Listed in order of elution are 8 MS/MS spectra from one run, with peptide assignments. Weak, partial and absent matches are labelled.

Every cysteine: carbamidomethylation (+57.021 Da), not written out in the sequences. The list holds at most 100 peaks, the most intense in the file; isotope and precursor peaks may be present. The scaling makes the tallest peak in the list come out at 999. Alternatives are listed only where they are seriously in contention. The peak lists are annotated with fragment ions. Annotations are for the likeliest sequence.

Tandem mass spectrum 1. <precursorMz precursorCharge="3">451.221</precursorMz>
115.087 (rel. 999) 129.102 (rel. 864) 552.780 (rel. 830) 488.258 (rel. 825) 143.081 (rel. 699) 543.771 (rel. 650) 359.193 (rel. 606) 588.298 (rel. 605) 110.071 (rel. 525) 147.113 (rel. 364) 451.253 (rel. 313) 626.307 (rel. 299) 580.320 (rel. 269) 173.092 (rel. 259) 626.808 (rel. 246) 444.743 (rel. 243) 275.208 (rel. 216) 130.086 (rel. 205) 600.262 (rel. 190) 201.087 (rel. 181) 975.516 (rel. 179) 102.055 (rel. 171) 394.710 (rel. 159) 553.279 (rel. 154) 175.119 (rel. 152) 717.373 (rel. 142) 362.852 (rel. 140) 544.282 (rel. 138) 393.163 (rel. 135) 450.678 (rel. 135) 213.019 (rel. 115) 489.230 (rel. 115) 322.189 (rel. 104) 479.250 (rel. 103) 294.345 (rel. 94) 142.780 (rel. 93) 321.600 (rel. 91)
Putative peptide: no confident match
Neutral mass: 1350.641 Da

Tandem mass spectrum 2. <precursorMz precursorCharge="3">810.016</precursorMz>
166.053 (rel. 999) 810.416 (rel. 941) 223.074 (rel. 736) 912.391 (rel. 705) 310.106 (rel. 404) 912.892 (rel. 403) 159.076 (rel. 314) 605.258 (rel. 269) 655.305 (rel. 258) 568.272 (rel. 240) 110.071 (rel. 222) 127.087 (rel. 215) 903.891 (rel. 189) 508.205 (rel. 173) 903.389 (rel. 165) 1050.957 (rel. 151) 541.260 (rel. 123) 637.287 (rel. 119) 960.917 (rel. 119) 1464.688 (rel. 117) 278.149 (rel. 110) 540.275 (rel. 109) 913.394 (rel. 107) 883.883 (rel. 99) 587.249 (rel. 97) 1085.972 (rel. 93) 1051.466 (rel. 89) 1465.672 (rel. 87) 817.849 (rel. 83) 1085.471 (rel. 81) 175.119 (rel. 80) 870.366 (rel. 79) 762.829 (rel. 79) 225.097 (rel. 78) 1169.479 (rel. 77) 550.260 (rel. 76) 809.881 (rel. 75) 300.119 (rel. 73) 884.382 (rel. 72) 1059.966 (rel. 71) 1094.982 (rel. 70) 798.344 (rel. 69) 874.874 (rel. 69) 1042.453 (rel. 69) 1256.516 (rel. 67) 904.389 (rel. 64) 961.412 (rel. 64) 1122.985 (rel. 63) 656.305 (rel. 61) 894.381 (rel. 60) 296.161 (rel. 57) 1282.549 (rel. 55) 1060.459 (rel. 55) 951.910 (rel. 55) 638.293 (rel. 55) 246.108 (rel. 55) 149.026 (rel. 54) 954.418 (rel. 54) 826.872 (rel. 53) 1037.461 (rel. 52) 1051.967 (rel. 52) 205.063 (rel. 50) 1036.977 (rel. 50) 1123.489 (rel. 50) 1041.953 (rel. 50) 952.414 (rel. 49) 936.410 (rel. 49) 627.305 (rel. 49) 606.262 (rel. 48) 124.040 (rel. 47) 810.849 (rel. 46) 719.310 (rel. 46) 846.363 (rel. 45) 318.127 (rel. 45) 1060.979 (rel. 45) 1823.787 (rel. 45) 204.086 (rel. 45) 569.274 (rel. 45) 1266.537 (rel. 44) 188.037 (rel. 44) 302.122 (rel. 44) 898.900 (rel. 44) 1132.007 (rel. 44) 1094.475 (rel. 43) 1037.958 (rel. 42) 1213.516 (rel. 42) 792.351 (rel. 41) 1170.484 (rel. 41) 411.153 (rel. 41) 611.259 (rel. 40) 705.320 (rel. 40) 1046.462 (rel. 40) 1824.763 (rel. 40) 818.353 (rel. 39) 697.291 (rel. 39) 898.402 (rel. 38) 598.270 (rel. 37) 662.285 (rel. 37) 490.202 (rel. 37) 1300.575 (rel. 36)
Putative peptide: none found
Neutral mass: 2427.026 Da

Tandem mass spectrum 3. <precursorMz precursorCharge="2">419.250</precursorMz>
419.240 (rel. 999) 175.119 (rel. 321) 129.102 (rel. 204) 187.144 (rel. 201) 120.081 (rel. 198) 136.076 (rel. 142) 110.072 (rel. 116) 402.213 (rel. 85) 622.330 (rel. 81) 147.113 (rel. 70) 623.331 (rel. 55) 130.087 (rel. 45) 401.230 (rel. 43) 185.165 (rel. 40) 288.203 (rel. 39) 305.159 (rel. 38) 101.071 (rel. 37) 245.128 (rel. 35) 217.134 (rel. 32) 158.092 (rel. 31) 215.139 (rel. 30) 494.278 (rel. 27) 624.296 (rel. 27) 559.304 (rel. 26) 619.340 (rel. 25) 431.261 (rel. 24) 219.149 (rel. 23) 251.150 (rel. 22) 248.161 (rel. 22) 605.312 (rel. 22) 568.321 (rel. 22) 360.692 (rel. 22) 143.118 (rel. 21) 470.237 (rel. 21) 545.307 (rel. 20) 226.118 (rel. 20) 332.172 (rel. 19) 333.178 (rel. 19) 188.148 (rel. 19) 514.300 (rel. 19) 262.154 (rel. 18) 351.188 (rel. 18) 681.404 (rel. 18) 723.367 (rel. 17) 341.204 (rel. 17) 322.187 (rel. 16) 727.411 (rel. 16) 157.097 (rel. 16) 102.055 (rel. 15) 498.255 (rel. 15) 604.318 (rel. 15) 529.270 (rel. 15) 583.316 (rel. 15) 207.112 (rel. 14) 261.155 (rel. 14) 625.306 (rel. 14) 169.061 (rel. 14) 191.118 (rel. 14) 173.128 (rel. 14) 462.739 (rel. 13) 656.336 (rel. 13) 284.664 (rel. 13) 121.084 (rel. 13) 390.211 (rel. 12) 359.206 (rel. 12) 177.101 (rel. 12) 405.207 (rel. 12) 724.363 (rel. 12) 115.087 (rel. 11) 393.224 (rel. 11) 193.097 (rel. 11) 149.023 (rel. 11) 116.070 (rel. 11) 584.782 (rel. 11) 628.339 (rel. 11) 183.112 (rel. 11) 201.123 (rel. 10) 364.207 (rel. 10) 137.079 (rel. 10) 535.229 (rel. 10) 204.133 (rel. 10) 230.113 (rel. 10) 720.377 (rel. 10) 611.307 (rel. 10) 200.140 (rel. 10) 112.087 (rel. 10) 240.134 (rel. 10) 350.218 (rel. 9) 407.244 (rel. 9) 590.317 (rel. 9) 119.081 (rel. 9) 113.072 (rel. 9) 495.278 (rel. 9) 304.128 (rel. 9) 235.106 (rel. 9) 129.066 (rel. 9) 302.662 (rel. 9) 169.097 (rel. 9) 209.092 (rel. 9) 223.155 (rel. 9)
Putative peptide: unidentified
Neutral mass: 836.485 Da

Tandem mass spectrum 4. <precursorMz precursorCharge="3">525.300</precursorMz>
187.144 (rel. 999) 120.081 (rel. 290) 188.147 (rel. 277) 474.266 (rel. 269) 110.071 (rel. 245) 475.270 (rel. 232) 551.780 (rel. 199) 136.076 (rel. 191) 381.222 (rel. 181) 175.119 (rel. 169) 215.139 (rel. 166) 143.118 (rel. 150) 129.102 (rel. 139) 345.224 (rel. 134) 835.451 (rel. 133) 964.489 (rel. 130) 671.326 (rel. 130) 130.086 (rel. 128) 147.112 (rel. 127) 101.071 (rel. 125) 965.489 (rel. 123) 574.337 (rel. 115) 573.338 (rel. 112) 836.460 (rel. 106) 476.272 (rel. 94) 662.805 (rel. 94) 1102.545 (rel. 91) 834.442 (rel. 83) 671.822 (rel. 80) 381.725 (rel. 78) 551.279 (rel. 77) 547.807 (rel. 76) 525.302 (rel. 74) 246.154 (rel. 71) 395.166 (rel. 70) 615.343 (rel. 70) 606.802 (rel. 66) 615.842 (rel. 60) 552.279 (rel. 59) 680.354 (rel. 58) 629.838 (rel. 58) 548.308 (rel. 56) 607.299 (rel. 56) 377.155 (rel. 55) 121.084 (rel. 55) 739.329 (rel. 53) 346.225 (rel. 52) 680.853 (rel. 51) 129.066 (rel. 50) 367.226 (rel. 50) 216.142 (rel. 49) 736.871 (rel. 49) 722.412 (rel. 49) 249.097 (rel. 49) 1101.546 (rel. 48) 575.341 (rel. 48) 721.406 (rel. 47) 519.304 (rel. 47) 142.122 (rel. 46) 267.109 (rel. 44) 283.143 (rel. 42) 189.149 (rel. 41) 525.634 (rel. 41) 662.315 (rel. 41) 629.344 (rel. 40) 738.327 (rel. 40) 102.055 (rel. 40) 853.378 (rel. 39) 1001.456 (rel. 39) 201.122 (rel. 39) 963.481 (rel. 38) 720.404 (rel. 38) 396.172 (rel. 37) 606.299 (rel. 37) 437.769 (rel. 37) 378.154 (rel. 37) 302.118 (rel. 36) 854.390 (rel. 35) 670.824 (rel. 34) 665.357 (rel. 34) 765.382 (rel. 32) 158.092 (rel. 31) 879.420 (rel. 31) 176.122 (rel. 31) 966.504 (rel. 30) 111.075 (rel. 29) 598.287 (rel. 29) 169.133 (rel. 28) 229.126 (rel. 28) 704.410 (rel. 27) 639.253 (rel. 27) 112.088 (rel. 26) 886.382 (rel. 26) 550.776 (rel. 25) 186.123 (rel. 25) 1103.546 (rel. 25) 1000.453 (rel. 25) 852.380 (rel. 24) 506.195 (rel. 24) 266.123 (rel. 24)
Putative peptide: none found
Neutral mass: 1572.878 Da
Part of the spectrum fits: TLEQHENFVEVAR (3+, m/z 524.60): 175.119: y1, 215.139: b2, 246.154: y2, 345.224: y3, 474.266: y4, 573.338: y5, 720.404: y6, 834.442: y7, 852.380: b7

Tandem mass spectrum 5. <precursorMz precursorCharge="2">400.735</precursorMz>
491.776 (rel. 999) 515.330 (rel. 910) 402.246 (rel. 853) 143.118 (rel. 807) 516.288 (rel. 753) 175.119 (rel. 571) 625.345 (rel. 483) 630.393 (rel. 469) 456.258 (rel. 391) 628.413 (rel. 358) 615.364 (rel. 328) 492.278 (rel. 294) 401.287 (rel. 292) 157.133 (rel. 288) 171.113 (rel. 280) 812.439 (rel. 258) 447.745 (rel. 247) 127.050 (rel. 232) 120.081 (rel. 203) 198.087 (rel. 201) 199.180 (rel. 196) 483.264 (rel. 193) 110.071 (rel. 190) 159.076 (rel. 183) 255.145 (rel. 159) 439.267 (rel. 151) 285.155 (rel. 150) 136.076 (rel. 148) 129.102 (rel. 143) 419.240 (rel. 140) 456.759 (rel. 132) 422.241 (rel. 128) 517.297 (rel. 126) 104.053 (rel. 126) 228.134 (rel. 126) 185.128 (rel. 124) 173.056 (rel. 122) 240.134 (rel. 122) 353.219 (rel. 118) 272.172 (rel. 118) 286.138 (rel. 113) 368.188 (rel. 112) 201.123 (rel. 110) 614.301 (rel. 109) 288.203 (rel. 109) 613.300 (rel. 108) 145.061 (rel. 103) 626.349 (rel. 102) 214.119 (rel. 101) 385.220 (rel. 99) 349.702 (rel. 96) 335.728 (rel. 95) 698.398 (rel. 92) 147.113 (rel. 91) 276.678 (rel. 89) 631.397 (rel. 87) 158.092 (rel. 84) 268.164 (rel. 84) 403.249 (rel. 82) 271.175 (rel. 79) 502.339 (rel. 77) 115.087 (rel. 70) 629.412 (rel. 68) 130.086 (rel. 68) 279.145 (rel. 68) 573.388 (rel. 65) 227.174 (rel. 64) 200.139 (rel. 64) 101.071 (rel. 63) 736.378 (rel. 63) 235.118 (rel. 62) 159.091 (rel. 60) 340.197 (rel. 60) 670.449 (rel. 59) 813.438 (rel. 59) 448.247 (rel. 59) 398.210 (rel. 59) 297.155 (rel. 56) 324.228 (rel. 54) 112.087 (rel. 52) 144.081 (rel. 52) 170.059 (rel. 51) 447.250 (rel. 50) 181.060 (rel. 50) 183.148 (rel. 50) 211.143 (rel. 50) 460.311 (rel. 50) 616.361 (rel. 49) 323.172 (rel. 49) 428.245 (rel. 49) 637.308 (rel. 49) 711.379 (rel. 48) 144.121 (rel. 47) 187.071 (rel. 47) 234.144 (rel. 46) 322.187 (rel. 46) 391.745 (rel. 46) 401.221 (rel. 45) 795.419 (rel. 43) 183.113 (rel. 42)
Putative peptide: no confident match
Neutral mass: 799.455 Da

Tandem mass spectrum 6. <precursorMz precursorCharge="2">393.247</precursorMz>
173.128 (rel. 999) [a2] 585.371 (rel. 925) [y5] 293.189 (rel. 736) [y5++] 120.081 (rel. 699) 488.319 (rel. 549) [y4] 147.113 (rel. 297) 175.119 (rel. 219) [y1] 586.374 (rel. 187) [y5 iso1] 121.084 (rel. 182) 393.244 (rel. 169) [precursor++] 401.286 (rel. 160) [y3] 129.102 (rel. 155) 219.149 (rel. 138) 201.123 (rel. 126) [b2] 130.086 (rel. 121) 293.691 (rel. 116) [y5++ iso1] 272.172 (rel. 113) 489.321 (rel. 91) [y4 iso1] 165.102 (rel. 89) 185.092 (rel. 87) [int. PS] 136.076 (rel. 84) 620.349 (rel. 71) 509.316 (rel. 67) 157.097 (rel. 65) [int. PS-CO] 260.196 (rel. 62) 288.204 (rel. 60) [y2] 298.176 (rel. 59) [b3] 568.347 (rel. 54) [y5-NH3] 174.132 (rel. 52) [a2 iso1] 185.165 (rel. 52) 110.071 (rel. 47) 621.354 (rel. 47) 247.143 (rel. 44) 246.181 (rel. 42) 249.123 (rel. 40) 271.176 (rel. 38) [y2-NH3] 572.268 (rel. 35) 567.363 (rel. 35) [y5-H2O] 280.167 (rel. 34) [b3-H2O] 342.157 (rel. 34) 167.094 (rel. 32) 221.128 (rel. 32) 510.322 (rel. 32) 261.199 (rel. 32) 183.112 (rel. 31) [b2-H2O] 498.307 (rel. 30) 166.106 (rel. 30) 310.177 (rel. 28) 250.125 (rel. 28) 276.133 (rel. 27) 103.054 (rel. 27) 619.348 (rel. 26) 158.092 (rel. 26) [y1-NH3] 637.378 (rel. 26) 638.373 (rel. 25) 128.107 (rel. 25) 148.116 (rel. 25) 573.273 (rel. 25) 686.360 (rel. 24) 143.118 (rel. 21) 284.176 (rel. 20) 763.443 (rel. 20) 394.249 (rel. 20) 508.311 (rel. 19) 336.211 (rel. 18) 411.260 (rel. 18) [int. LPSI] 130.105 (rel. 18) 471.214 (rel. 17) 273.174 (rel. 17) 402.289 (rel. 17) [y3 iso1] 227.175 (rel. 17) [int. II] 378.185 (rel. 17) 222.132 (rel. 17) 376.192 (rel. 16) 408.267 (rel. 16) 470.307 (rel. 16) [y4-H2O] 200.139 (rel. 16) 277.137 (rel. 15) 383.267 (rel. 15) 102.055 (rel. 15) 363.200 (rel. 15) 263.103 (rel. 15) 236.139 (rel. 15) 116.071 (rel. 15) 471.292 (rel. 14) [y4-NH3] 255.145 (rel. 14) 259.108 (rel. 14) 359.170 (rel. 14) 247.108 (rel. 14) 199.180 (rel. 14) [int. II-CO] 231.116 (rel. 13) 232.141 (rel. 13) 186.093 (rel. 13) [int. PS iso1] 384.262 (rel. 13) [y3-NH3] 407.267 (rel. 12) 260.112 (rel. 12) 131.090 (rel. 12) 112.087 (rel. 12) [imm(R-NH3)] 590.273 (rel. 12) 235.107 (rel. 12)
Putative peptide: SLPSIIR - 65% / SLPSILR - 15%
These differ only by I and L, which have the same mass.
Neutral mass: 784.479 Da

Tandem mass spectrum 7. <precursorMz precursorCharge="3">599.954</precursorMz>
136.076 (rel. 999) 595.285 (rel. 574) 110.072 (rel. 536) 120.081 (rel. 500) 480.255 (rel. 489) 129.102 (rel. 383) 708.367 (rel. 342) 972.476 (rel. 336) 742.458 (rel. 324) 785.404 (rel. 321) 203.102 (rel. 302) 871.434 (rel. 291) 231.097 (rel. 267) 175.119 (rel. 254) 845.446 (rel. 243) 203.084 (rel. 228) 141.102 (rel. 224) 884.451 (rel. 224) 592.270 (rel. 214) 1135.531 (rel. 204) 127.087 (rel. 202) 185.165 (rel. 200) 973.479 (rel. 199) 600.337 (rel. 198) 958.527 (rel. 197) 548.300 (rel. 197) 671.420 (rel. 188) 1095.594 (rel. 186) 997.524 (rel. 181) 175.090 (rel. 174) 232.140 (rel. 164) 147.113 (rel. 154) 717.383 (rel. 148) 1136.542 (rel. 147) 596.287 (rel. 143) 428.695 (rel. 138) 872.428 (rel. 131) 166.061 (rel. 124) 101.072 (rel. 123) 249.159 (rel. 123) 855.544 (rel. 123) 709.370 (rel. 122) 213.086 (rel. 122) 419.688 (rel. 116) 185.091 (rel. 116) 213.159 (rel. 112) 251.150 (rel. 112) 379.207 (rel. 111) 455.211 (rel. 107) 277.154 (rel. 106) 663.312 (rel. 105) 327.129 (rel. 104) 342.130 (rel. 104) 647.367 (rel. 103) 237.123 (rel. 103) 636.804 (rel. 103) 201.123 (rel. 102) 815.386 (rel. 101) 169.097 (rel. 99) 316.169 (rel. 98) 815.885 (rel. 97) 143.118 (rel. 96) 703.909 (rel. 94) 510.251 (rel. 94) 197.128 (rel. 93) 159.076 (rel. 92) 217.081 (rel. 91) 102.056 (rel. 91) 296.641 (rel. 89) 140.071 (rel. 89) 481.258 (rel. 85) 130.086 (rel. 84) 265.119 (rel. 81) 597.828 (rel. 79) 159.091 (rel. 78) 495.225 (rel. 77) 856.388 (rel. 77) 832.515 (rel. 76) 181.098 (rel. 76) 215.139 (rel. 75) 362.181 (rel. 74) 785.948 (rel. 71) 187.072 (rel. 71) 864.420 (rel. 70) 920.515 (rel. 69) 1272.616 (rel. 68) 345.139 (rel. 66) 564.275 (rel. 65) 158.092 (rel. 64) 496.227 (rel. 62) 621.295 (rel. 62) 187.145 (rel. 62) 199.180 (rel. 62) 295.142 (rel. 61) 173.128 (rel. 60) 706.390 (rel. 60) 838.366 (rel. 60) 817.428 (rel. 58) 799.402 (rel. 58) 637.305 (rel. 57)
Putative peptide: unassigned
Neutral mass: 1796.840 Da

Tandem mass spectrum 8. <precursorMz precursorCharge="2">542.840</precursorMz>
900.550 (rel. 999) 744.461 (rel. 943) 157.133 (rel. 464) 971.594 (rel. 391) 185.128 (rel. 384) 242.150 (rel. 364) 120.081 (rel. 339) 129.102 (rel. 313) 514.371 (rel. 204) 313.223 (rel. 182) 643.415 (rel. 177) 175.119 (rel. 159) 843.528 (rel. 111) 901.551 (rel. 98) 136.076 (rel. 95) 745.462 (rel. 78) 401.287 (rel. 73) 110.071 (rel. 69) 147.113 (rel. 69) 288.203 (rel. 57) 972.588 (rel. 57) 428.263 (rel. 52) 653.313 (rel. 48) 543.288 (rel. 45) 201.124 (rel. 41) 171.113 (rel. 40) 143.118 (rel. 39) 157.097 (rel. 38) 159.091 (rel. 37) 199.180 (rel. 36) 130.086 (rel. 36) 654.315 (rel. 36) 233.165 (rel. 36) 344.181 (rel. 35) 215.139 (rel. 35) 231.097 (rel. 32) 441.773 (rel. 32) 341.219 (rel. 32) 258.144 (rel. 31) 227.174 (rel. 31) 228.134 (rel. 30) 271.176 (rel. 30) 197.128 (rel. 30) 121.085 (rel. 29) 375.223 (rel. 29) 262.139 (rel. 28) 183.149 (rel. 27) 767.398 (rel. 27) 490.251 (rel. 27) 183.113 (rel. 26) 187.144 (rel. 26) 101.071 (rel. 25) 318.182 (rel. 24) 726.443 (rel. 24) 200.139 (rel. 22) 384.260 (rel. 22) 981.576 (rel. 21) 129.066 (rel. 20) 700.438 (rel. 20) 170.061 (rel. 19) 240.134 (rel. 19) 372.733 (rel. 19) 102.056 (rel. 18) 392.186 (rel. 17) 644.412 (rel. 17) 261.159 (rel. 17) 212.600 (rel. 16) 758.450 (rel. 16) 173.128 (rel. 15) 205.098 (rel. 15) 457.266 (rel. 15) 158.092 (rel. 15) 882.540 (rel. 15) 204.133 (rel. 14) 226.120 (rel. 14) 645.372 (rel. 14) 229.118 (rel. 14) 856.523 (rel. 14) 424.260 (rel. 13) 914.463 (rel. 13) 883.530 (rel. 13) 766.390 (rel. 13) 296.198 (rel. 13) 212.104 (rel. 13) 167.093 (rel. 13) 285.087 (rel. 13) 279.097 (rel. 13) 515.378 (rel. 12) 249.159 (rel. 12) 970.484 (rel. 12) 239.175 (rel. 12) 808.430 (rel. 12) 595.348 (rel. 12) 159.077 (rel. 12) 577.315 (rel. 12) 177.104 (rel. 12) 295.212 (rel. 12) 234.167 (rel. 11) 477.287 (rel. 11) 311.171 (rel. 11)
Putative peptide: no peptide assigned
Neutral mass: 1083.665 Da
Part of the spectrum fits: LGFLYDLDK (2+, m/z 542.29): 147.113: y1, 171.113: b2, 262.139: y2, 318.182: b3, 375.223: y3, 490.251: y4, 653.313: y5, 970.484: y8

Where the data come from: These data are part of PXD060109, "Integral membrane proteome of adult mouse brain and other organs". Organism of origin: Mus musculus. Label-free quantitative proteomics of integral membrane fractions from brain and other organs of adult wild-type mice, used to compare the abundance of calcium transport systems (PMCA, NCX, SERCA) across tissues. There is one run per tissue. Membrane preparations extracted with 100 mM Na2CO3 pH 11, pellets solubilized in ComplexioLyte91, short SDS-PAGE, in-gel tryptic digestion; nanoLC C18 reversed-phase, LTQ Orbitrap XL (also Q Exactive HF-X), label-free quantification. Conditions of this sample: genotype: wild type; material: lung; extract: integral membrane fraction (carbonate-extracted); time: adult. Proteins were proteolysed with trypsin.